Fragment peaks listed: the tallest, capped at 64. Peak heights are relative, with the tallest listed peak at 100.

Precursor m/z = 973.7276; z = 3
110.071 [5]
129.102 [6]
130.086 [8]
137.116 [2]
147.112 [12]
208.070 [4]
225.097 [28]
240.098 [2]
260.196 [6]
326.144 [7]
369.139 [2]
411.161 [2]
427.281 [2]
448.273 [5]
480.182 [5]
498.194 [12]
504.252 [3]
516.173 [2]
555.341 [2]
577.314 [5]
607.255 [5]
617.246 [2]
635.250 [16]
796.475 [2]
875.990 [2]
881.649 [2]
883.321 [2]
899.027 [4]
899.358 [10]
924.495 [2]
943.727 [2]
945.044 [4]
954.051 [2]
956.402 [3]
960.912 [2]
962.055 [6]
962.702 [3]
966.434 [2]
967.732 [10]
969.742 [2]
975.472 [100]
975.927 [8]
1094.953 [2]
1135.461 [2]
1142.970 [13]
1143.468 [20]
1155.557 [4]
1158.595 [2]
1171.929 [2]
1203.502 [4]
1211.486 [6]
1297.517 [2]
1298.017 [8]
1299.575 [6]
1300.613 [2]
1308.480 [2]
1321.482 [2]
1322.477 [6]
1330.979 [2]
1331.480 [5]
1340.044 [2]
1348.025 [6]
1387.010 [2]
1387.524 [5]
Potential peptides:
* SHTGDHPYEC(+57.02)EFC(+57.02)GSC(+57.02)FRDESTLK (90%)
Elemental formula: C121H175N35O44S3 | Theoretical neutral mass: 2918.1694 Da | Bond coverage: 10 of 23 | From protein: Zinc finger and BTB domain-containing protein 16 (ZBTB16, Q05516) | Order not shown by the fragments: S1-H2, G4-D5, P7-C13, G14-S15, C16-D19, S21-T22
Fragment assignments:
110.071 [5] "Imm-H"
129.102 [6] "y1-H2O"
130.086 [8] "y1-NH3"
137.116 [2] "?"
147.112 [12] "y1"
208.070 [4] "?"
225.097 [28] "b2"
240.098 [2] "?"
260.196 [6] "y2"
326.144 [7] "b3"
369.139 [2] "?"
411.161 [2] "int(HTGD)"
427.281 [2] "?"
448.273 [5] "y4"
480.182 [5] "b5-H2O"
498.194 [12] "b5"
504.252 [3] "?"
516.173 [2] "?"
555.341 [2] "?"
577.314 [5] "y5"
607.255 [5] "a6"
617.246 [2] "b6-H2O"
635.250 [16] "b6"
796.475 [2] "?"
875.990 [2] "?"
881.649 [2] "?"
883.321 [2] "?"
899.027 [4] "y22^3+"
899.358 [10] "y22^3+ isotope"
924.495 [2] "?"
943.727 [2] "?"
945.044 [4] "?"
954.051 [2] "?"
956.402 [3] "?"
960.912 [2] "?"
962.055 [6] "?"
962.702 [3] "?"
966.434 [2] "?"
967.732 [10] "p-H2O^3+"
969.742 [2] "?"
975.472 [100] "?"
975.927 [8] "?"
1094.953 [2] "?"
1135.461 [2] "?"
1142.970 [13] "y18^2+"
1143.468 [20] "y18^2+ isotope"
1155.557 [4] "y9"
1158.595 [2] "?"
1171.929 [2] "b19^2+"
1203.502 [4] "?"
1211.486 [6] "y19^2+"
1297.517 [2] "y21^2+"
1298.017 [8] "?"
1299.575 [6] "y11"
1300.613 [2] "?"
1308.480 [2] "?"
1321.482 [2] "b22-H2O^2+"
1322.477 [6] "?"
1330.979 [2] "?"
1331.480 [5] "?"
1340.044 [2] "?"
1348.025 [6] "y22^2+"
1387.010 [2] "?"
1387.524 [5] "?"

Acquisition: Derived from Homo sapiens. The sample: extract: whole proteome; method: triplex SILAC (light/medium/heavy), basic reversed-phase fractionation, Q Exactive; silac mix: light lenalidomide 1 uM, medium lenalidomide 10 uM, heavy DMSO; fraction: 16. Proteolytic enzyme: trypsin. The fragmentation method was HCD.